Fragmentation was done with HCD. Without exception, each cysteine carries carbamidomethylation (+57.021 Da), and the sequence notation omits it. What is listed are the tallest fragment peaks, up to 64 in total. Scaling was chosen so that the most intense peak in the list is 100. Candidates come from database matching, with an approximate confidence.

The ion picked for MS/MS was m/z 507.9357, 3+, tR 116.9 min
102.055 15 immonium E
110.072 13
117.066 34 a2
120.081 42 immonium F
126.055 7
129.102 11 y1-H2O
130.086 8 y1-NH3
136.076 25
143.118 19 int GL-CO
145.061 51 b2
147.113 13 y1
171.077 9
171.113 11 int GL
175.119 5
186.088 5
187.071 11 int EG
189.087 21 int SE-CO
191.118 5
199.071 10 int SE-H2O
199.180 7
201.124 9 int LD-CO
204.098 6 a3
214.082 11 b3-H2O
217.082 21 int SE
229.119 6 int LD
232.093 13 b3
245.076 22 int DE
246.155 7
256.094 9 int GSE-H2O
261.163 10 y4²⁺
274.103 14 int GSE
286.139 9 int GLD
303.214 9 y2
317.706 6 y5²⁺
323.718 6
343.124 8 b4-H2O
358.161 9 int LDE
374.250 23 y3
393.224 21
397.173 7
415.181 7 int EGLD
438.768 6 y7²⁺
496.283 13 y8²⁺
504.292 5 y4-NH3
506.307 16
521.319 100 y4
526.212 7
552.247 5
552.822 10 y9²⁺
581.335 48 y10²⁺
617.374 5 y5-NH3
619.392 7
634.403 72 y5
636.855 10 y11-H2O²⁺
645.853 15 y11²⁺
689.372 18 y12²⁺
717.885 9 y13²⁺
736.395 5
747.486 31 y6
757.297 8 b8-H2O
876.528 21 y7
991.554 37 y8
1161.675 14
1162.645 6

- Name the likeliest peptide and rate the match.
  SGSEGLDELIFARK 99%